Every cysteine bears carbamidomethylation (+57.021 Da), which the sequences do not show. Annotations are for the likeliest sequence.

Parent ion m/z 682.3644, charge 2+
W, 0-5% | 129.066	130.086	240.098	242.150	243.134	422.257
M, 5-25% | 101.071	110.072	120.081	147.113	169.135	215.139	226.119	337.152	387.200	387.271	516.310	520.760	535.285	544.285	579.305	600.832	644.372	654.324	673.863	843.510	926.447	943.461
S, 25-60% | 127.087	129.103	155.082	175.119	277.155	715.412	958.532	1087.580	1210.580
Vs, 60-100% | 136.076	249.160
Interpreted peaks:
Imm-Q	101.071
Imm-Y	136.076
y1	175.119
int. LE-CO	215.139
int. LE	243.134
a2	249.160
b2	277.155
y3	387.271
y7++	422.257
y4	516.310
y9-H2O++	535.285
y9++	544.285
y10++	600.832
y5	644.372
y6	715.412
y7	843.510
y8	958.532
y9	1087.580
Proposed peptides: {"YLEDKAQELVR": "secure"}
Elemental formula: C60H98N16O20
Precursor mass error: -0.1 ppm
Cleavages seen: 9 of 10
Species: Mus musculus

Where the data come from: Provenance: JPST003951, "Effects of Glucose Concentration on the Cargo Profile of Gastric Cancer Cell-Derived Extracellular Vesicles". The sample is from Mus musculus. Sample conditions: strain: GAN-KP gastric cancer cells; material: extracellular vesicles from conditioned medium. Cleaved with trypsin. What were the spectra measured on? Q Exactive.